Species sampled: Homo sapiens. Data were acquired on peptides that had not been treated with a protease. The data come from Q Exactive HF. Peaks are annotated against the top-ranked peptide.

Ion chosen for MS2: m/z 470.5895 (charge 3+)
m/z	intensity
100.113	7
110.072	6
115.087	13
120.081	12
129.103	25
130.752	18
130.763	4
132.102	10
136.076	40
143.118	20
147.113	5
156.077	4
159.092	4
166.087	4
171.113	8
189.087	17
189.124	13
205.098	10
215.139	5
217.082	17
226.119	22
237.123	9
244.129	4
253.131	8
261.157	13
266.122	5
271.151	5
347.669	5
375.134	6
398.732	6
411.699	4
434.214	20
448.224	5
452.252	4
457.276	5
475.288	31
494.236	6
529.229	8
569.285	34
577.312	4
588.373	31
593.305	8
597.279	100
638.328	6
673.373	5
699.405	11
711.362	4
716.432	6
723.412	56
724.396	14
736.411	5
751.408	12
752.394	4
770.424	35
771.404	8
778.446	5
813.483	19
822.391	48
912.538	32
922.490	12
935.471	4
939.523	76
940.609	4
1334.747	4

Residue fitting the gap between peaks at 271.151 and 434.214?
The step is 163.063; tyrosine (Y) has residue mass 163.063 and matches it.

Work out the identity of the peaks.
ion	m/z
y1 +K	147.113
y2 +N	261.157
y4 +LT	475.288
y5 +I	588.373
y6 +Q	716.432
y7 +P	813.483
b2 +NR	271.151
b3 +Y	434.214
b4 +Y	597.279
b5++ +P	347.669
b6 +Q	822.391
b6++	411.699
b7 +I	935.471
y1-H2O	129.103
y2-NH3	244.129
y4-H2O	457.276
y6-NH3	699.405
y7-NH3++	398.732
a4	569.285
Imm-Y	136.076

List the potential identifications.
NRYYPQILTNK
Assignment confidence: 99%
Other candidates: n/a

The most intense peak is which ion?
Identity of m/z 597.279: b4 - the first 4 residues (NRYY), charge 1+.

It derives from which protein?
Caspase recruitment domain-containing protein 19 (CARD19, Q96LW7), residues 36 to 46.

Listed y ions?
y1, y2, y4, y5, y6 and y7.